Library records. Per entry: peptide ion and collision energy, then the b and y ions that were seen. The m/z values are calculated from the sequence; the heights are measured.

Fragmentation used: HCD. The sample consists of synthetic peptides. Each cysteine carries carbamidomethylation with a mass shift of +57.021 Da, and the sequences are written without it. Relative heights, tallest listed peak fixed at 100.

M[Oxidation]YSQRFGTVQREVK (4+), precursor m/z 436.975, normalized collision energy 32
    mz = 147.113 | relInt = 77 | assignment = y1
    mz = 246.181 | relInt = 67 | assignment = y2
    mz = 311.106 | relInt = 4 | assignment = b2
    mz = 330.195 | relInt = 6 | assignment = y5^2
    mz = 375.224 | relInt = 1 | assignment = y3
    mz = 379.730 | relInt = 10 | assignment = y6^2
    mz = 407.235 | relInt = 7 | assignment = y10^3
    mz = 430.253 | relInt = 17 | assignment = y7^2
    mz = 449.921 | relInt = 26 | assignment = y11^3
    mz = 457.559 | relInt = 3 | assignment = b11^3
    mz = 458.764 | relInt = 20 | assignment = y8^2
    mz = 478.932 | relInt = 100 | assignment = y12^3
    mz = 500.574 | relInt = 1 | assignment = b12^3
    mz = 532.298 | relInt = 17 | assignment = y9^2
    mz = 533.286 | relInt = 20 | assignment = y13^3
    mz = 610.349 | relInt = 12 | assignment = y10^2
    mz = 659.383 | relInt = 30 | assignment = y5
    mz = 674.378 | relInt = 16 | assignment = y11^2
    mz = 717.894 | relInt = 62 | assignment = y12^2
    mz = 758.452 | relInt = 13 | assignment = y6
    mz = 916.521 | relInt = 3 | assignment = y8

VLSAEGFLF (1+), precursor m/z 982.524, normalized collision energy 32
    mz = 166.086 | relInt = 9 | assignment = y1
    mz = 213.160 | relInt = 100 | assignment = b2
    mz = 279.170 | relInt = 76 | assignment = y2
    mz = 300.192 | relInt = 71 | assignment = b3
    mz = 371.229 | relInt = 20 | assignment = b4
    mz = 500.271 | relInt = 30 | assignment = b5
    mz = 557.293 | relInt = 56 | assignment = b6
    mz = 612.303 | relInt = 5 | assignment = y5
    mz = 704.361 | relInt = 45 | assignment = b7
    mz = 817.445 | relInt = 6 | assignment = b8

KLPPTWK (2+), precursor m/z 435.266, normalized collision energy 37
    mz = 147.113 | relInt = 13 | assignment = y1
    mz = 242.186 | relInt = 8 | assignment = b2
    mz = 266.150 | relInt = 3 | assignment = y4^2
    mz = 314.676 | relInt = 19 | assignment = y5^2
    mz = 333.192 | relInt = 27 | assignment = y2
    mz = 434.240 | relInt = 11 | assignment = y3
    mz = 531.293 | relInt = 51 | assignment = y4
    mz = 628.345 | relInt = 100 | assignment = y5
    mz = 741.429 | relInt = 3 | assignment = y6

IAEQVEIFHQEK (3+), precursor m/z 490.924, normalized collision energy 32
    mz = 147.113 | relInt = 15 | assignment = y1
    mz = 185.128 | relInt = 53 | assignment = b2
    mz = 271.140 | relInt = 3 | assignment = y4^2
    mz = 276.155 | relInt = 9 | assignment = y2
    mz = 314.171 | relInt = 6 | assignment = b3
    mz = 344.674 | relInt = 6 | assignment = y5^2
    mz = 401.216 | relInt = 10 | assignment = y6^2
    mz = 404.214 | relInt = 30 | assignment = y3
    mz = 442.230 | relInt = 6 | assignment = b4
    mz = 465.738 | relInt = 11 | assignment = y7^2
    mz = 515.272 | relInt = 16 | assignment = y8^2
    mz = 541.273 | relInt = 72 | assignment = y4
    mz = 579.301 | relInt = 12 | assignment = y9^2
    mz = 643.822 | relInt = 14 | assignment = y10^2
    mz = 670.341 | relInt = 9 | assignment = b6
    mz = 679.341 | relInt = 28 | assignment = y11^2
    mz = 688.341 | relInt = 98 | assignment = y5
    mz = 783.425 | relInt = 3 | assignment = b7
    mz = 801.425 | relInt = 64 | assignment = y6
    mz = 930.468 | relInt = 100 | assignment = y7
    mz = 1029.536 | relInt = 70 | assignment = y8
    mz = 1157.595 | relInt = 10 | assignment = y9

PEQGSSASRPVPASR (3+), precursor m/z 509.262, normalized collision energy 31
    mz = 175.119 | relInt = 7 | assignment = y1
    mz = 227.103 | relInt = 23 | assignment = b2
    mz = 355.161 | relInt = 4 | assignment = b3
    mz = 430.241 | relInt = 5 | assignment = y4
    mz = 470.770 | relInt = 2 | assignment = y9^2
    mz = 514.286 | relInt = 4 | assignment = y10^2
    mz = 557.802 | relInt = 11 | assignment = y11^2
    mz = 586.313 | relInt = 53 | assignment = y12^2
    mz = 626.362 | relInt = 8 | assignment = y6
    mz = 632.818 | relInt = 4 | assignment = b13^2
    mz = 650.342 | relInt = 100 | assignment = y13^2
    mz = 714.863 | relInt = 88 | assignment = y14^2

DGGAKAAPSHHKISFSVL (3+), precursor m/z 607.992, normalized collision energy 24
    mz = 132.102 | relInt = 40 | assignment = y1
    mz = 231.170 | relInt = 20 | assignment = y2
    mz = 796.402 | relInt = 100 | assignment = b16^2
    mz = 845.937 | relInt = 80 | assignment = b17^2

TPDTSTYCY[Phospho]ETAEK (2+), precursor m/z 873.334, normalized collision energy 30
    mz = 147.113 | relInt = 19 | assignment = y1
    mz = 199.108 | relInt = 19 | assignment = b2
    mz = 314.135 | relInt = 72 | assignment = b3
    mz = 347.193 | relInt = 18 | assignment = y3
    mz = 415.182 | relInt = 30 | assignment = b4
    mz = 448.240 | relInt = 35 | assignment = y4
    mz = 577.283 | relInt = 16 | assignment = y5
    mz = 822.810 | relInt = 100 | assignment = y13^2
    mz = 1143.406 | relInt = 22 | assignment = y8
    mz = 1244.454 | relInt = 47 | assignment = y9
    mz = 1331.486 | relInt = 69 | assignment = y10
    mz = 1432.534 | relInt = 35 | assignment = y11
    mz = 1547.561 | relInt = 17 | assignment = y12

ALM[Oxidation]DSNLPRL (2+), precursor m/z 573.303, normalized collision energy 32
    mz = 132.102 | relInt = 3 | assignment = y1
    mz = 185.128 | relInt = 31 | assignment = b2
    mz = 288.203 | relInt = 6 | assignment = y2
    mz = 332.164 | relInt = 6 | assignment = b3
    mz = 385.256 | relInt = 80 | assignment = y3
    mz = 447.191 | relInt = 4 | assignment = b4
    mz = 481.242 | relInt = 13 | assignment = y8^2
    mz = 498.340 | relInt = 22 | assignment = y4
    mz = 534.223 | relInt = 2 | assignment = b5
    mz = 537.784 | relInt = 6 | assignment = y9^2
    mz = 612.383 | relInt = 31 | assignment = y5
    mz = 648.266 | relInt = 2 | assignment = b6
    mz = 699.415 | relInt = 58 | assignment = y6
    mz = 761.350 | relInt = 3 | assignment = b7
    mz = 814.442 | relInt = 100 | assignment = y7
    mz = 961.477 | relInt = 59 | assignment = y8

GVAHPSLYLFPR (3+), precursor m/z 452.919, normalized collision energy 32
    mz = 136.589 | relInt = 1 | assignment = y2^2
    mz = 157.097 | relInt = 7 | assignment = b2
    mz = 175.119 | relInt = 33 | assignment = y1
    mz = 210.124 | relInt = 4 | assignment = y3^2
    mz = 266.666 | relInt = 2 | assignment = y4^2
    mz = 272.172 | relInt = 63 | assignment = y2
    mz = 275.143 | relInt = 2 | assignment = b6^2
    mz = 331.685 | relInt = 2 | assignment = b7^2
    mz = 365.193 | relInt = 25 | assignment = b4
    mz = 413.216 | relInt = 2 | assignment = b8^2
    mz = 419.240 | relInt = 90 | assignment = y3
    mz = 462.246 | relInt = 3 | assignment = b5
    mz = 496.782 | relInt = 1 | assignment = y8^2
    mz = 532.324 | relInt = 100 | assignment = y4
    mz = 549.278 | relInt = 13 | assignment = b6
    mz = 565.311 | relInt = 1 | assignment = y9^2
    mz = 600.830 | relInt = 1 | assignment = y10^2
    mz = 662.362 | relInt = 42 | assignment = b7
    mz = 695.388 | relInt = 32 | assignment = y5
    mz = 808.472 | relInt = 4 | assignment = y6
    mz = 825.425 | relInt = 32 | assignment = b8
    mz = 895.504 | relInt = 5 | assignment = y7
    mz = 938.509 | relInt = 7 | assignment = b9
    mz = 992.556 | relInt = 37 | assignment = y8

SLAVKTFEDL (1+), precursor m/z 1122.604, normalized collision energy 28
    mz = 201.123 | relInt = 12 | assignment = b2
    mz = 272.160 | relInt = 100 | assignment = b3
    mz = 371.229 | relInt = 81 | assignment = b4
    mz = 499.324 | relInt = 22 | assignment = b5
    mz = 600.372 | relInt = 77 | assignment = b6
    mz = 624.288 | relInt = 3 | assignment = y5
    mz = 747.440 | relInt = 34 | assignment = b7
    mz = 752.383 | relInt = 85 | assignment = y6
    mz = 851.451 | relInt = 32 | assignment = y7
    mz = 876.483 | relInt = 61 | assignment = b8
    mz = 922.488 | relInt = 20 | assignment = y8
    mz = 991.509 | relInt = 71 | assignment = b9

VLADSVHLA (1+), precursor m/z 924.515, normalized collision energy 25
    mz = 284.197 | relInt = 6 | assignment = b3
    mz = 340.198 | relInt = 85 | assignment = y3
    mz = 439.266 | relInt = 6 | assignment = y4
    mz = 486.256 | relInt = 6 | assignment = b5
    mz = 526.298 | relInt = 13 | assignment = y5
    mz = 585.324 | relInt = 8 | assignment = b6
    mz = 641.325 | relInt = 5 | assignment = y6
    mz = 712.362 | relInt = 12 | assignment = y7
    mz = 722.383 | relInt = 100 | assignment = b7

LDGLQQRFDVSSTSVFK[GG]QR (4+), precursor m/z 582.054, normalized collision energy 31
    mz = 175.119 | relInt = 9 | assignment = y1
    mz = 229.118 | relInt = 22 | assignment = b2
    mz = 273.161 | relInt = 2 | assignment = y3^2
    mz = 286.140 | relInt = 11 | assignment = b3
    mz = 303.178 | relInt = 19 | assignment = y2
    mz = 346.696 | relInt = 22 | assignment = y4^2
    mz = 396.230 | relInt = 4 | assignment = y5^2
    mz = 399.224 | relInt = 2 | assignment = b4
    mz = 439.746 | relInt = 4 | assignment = y6^2
    mz = 490.270 | relInt = 3 | assignment = y7^2
    mz = 527.282 | relInt = 2 | assignment = b5
    mz = 537.272 | relInt = 8 | assignment = b9^2
    mz = 545.315 | relInt = 40 | assignment = y3
    mz = 557.625 | relInt = 1 | assignment = y13^3
    mz = 577.302 | relInt = 3 | assignment = y9^2
    mz = 586.807 | relInt = 8 | assignment = b10^2
    mz = 630.323 | relInt = 8 | assignment = b11^2
    mz = 673.839 | relInt = 2 | assignment = b12^2
    mz = 692.384 | relInt = 100 | assignment = y4
    mz = 738.042 | relInt = 2 | assignment = y18^3
    mz = 791.452 | relInt = 22 | assignment = y5
    mz = 878.484 | relInt = 29 | assignment = y6
    mz = 899.963 | relInt = 4 | assignment = y14^2
    mz = 963.993 | relInt = 7 | assignment = y15^2
    mz = 979.532 | relInt = 8 | assignment = y7
    mz = 1066.564 | relInt = 6 | assignment = y8
    mz = 1073.537 | relInt = 4 | assignment = b9
    mz = 1153.596 | relInt = 4 | assignment = y9
    mz = 1172.606 | relInt = 3 | assignment = b10

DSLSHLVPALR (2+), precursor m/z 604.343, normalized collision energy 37
    mz = 175.119 | relInt = 28 | assignment = y1
    mz = 203.066 | relInt = 13 | assignment = b2
    mz = 288.203 | relInt = 2 | assignment = y2
    mz = 316.150 | relInt = 5 | assignment = b3
    mz = 359.240 | relInt = 3 | assignment = y3
    mz = 403.182 | relInt = 4 | assignment = b4
    mz = 403.256 | relInt = 39 | assignment = y7^2
    mz = 446.772 | relInt = 16 | assignment = y8^2
    mz = 456.293 | relInt = 88 | assignment = y4
    mz = 503.314 | relInt = 3 | assignment = y9^2
    mz = 540.241 | relInt = 20 | assignment = b5
    mz = 546.830 | relInt = 6 | assignment = y10^2
    mz = 555.361 | relInt = 83 | assignment = y5
    mz = 653.325 | relInt = 19 | assignment = b6
    mz = 668.445 | relInt = 100 | assignment = y6
    mz = 752.394 | relInt = 9 | assignment = b7
    mz = 805.504 | relInt = 39 | assignment = y7
    mz = 892.536 | relInt = 36 | assignment = y8
    mz = 920.484 | relInt = 2 | assignment = b9
    mz = 1005.620 | relInt = 3 | assignment = y9